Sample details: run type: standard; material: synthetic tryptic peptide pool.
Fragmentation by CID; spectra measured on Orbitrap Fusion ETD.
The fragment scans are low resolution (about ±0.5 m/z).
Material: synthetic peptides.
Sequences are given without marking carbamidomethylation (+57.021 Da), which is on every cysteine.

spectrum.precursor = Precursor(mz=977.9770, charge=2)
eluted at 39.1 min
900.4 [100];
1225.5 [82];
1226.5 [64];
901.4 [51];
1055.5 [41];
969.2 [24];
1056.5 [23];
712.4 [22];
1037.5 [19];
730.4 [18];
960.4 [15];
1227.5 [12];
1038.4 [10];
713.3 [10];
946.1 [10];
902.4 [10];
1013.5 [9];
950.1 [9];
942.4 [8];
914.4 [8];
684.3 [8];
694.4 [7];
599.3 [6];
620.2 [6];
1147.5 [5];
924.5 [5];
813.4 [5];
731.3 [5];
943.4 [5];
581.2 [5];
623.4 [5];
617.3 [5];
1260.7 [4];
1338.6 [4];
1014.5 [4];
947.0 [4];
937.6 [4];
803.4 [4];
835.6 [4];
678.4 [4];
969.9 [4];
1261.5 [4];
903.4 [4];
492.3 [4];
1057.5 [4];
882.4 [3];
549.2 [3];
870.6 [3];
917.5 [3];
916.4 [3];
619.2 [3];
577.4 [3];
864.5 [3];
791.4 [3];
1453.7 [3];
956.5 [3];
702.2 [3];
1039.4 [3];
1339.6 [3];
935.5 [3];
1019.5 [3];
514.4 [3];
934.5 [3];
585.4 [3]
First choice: TLASEDIPDLPPGGGLDCK (prob. 99%)
Mods: only the fixed ones; Monoisotopic mass: 1953.9354 Da; Intensity explained: 75%; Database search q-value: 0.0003; Observed mass: 1953.939 Da; Order not fixed by the main ion series: T1-E5, P8-D9, P12-K19
Fragment assignments: b6-H2O at 599.3, b6 at 617.3, a7 at 702.2, b7-H2O at 712.4, b7-H2O 13C at 713.3, b7 at 730.4, b7 13C at 731.3, y8 at 803.4, y9-H2O at 882.4, y9 at 900.4, y9 13C at 901.4, a9 at 914.4, b9-H2O at 924.5, b9 at 942.4, b9 13C at 943.4, parent-H2O++ at 969.2, y10 at 1013.5, y10 13C at 1014.5, b10-H2O at 1037.5, b10-H2O 13C at 1038.4, b10 at 1055.5, b10 13C at 1056.5, y12 at 1225.5, y12 13C at 1226.5, y13 at 1338.6, y13 13C at 1339.6, y14 at 1453.7